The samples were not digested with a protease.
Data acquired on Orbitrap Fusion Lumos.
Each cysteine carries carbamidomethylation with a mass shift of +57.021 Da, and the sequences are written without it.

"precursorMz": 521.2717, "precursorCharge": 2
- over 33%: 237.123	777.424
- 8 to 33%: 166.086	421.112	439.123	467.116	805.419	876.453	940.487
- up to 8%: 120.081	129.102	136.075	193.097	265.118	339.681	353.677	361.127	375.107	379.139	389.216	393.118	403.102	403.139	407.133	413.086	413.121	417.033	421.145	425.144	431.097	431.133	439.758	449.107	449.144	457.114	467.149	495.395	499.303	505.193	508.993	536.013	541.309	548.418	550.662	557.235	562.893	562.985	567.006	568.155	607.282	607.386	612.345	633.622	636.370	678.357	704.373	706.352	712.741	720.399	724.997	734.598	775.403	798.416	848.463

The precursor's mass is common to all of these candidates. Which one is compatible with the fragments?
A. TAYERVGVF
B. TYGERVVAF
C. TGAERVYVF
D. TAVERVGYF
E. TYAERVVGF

Option B: TYGERVVAF.

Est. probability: 99%
Fragment ions:
imm F: 120.081
imm Y: 136.075
y_1+: 166.086
y_2+: 237.123
b_2+: 265.118
b_6++: 353.677
y_7++: 389.216
b_5+: 607.282
a_6+: 678.357
b_6+: 706.352
y_6+: 720.399
y_7+: 777.424
b_7+: 805.419
a_8+: 848.463
b_8+: 876.453
y_8+: 940.487